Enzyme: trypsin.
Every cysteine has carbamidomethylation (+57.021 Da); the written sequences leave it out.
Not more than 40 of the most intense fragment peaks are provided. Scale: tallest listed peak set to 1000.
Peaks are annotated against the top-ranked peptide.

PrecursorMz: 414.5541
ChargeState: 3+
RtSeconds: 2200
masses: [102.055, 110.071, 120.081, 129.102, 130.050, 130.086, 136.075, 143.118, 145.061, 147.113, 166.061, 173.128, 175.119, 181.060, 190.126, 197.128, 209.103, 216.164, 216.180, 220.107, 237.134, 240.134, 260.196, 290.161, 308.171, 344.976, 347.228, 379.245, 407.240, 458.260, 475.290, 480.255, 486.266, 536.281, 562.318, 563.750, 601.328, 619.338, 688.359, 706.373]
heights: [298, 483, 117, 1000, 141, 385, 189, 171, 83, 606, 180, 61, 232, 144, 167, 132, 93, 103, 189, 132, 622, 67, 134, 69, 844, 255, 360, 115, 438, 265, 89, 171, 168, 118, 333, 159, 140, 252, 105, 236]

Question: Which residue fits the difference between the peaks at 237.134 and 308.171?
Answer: With a residue mass of 71.037, alanine (A) matches the gap of 71.037.

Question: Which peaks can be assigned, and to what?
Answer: 147.113 -> y1; 260.196 -> y2; 347.228 -> y3; 475.290 -> y4; 562.318 -> y5; 619.338 -> y6; 706.373 -> y7; 237.134 -> b2; 308.171 -> b3; 407.240 -> b4; 536.281 -> b5; 129.102 -> y1-H2O; 130.086 -> y1-NH3; 458.260 -> y4-NH3; 601.328 -> y6-H2O; 688.359 -> y7-H2O; 290.161 -> b3-H2O; 379.245 -> a4; 145.061 -> int. SG; 209.103 -> int. HA; 102.055 -> Imm-E; 110.071 -> Imm-H

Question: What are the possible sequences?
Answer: VHAVESGSQSLK
Match probability: 99%

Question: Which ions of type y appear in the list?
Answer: y1, y2, y3, y4, y5, y6 and y7.

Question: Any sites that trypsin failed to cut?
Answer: Zero missed sites.